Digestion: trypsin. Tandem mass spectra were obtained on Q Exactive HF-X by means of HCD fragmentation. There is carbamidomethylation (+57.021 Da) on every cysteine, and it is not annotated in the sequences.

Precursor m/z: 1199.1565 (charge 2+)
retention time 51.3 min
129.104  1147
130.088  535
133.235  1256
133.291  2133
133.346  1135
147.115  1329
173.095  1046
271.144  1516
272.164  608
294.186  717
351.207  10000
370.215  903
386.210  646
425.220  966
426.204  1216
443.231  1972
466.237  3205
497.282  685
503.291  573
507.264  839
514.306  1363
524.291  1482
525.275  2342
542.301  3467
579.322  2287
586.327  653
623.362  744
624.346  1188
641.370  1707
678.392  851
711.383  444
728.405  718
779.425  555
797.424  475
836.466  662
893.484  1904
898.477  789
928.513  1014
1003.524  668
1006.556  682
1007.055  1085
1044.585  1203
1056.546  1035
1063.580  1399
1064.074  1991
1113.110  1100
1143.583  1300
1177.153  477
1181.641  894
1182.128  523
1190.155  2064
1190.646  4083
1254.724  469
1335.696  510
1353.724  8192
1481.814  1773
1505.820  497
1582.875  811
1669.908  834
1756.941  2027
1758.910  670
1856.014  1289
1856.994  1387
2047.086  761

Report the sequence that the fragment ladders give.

The precursor has m/z 1199.1565 and charge 2+, which gives a neutral mass of 2396.298 Da.

Reading the y ions from the C-terminus, with water plus a proton (19.018) as the start:
y1 147.115: +128.097 = K
y2 294.186: +147.071 = F
y3 351.207: +57.021 = G
y4 466.237: +115.030 = D
y5 579.322: +113.085 = L/I
y6 678.392: +99.070 = V
y8 836.466: +158.074 = maybe A + S, or G + T; order not shown
y9 893.484: +57.018 = G
y10 1056.546: +163.062 = Y
y11 1143.583: +87.037 = S
y13 1353.724: +210.141 = maybe L/I + P; order not shown
y14 1481.814: +128.090 = K
y15 1582.875: +101.061 = T
y16 1669.908: +87.033 = S
y17 1756.941: +87.033 = S
y18 1856.014: +99.073 = V
What is left from the last y ion to MH+: 541.29 = an unread stretch

b series (read from the N-terminus; start 1.007, a proton):
b2 173.095: +172.088 = maybe A + T; order not shown
b3 272.164: +99.069 = V
b4 386.210: +114.046 = N
b5 443.231: +57.021 = G
b6 542.301: +99.070 = V
b7 641.370: +99.069 = V
b8 728.405: +87.035 = S
b 1044.585: +316.180 = an unread stretch
b 1254.724: +210.139 = maybe L/I + P; order not shown
b 2047.086: +792.362 = an unread stretch
Last b ion to MH+ minus water: 332.21 = an unread stretch

Sequence with mass gaps: [gap 172.088]VNGVVSSTK[gap 210.139]SYG[gap 158.074]VLDGFK. I and L are not distinguished.

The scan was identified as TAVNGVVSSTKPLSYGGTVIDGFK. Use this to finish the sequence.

Gap 172.088 -> TA (172.085)
Gap 210.139 -> PL (210.137)
Gap 158.074 -> GT (158.069)
Total: 2396.259 Da calculated, 2396.298 Da from the precursor.

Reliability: very high
Annotation: 147.115: y1+; 294.186: y2+; 351.207: y3+; 466.237: y4+; 579.322: y5+; 678.392: y6+; 836.466: y8+; 893.484: y9+; 1056.546: y10+; 1143.583: y11+; 1353.724: y13+; 1481.814: y14+; 1582.875: y15+; 1669.908: y16+; 1756.941: y17+; 1856.014: y18+; 928.513: y18++; 1006.556: y20++; 1063.580: y21++; 1113.110: y22++; 173.095: b2+; 272.164: b3+; 386.210: b4+; 443.231: b5+; 542.301: b6+; 641.370: b7+; 728.405: b8+; 1044.585: b11+; 1254.724: b13+; 2047.086: b21+; 129.104: y1-H2O+; 130.088: y1-NH3+; 425.220: b5-H2O+; 426.204: b5-NH3+; 524.291: b6-H2O+; 525.275: b6-NH3+; 623.362: b7-H2O+; 624.346: b7-NH3+; 711.383: b8-NH3+; 797.424: b9-H2O+; 898.477: b10-H2O+; 514.306: a6+; 1190.155: p-H2O++; 1190.646: p-NH3++; 271.144: int. VNG; 370.215: int. VNGV; 1007.055: y20++ M+1; 1064.074: y21++ M+1